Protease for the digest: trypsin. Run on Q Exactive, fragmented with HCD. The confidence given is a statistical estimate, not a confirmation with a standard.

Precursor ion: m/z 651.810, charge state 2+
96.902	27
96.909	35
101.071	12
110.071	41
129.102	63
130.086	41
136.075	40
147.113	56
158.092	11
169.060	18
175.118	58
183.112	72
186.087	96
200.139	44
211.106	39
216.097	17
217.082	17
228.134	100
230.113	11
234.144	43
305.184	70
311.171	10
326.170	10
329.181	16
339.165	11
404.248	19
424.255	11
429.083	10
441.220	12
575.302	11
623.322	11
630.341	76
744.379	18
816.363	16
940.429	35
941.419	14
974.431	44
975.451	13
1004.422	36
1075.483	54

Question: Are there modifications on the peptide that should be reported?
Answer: No, nothing to report.

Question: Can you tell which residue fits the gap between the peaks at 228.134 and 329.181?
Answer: For a gap of 101.047, the match is threonine (T), with residue mass 101.048.

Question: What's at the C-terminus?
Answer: Lysine, i.e. K.

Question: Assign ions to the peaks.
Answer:
| m/z | ion |
|---|---|
| 147.11 | y1 +K |
| 234.14 | y2 +S |
| 305.18 | y3 +A |
| 404.25 | y4 +V |
| 630.34 | y6 +PE |
| 744.38 | y7 +N |
| 974.43 | y9 +DD |
| 1075.48 | y10 +T |
| 228.13 | b2 +LN |
| 329.18 | b3 +T |
| 129.10 | y1-H2O |
| 130.09 | y1-NH3 |
| 211.11 | b2-NH3 |
| 311.17 | b3-H2O |
| 200.14 | a2 |
| 216.10 | internal NT |
| 217.08 | internal TD |
| 326.17 | internal PEV |

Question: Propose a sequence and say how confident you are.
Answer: LNTDDNPEVASK 0.99

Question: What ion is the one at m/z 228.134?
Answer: The peak at m/z 228.134 is the ion b2, which here means the first 2 residues (LN), charge 1+.

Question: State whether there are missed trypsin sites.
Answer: None present.

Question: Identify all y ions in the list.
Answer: y1, y2, y3, y4, y6, y7, y9 and y10.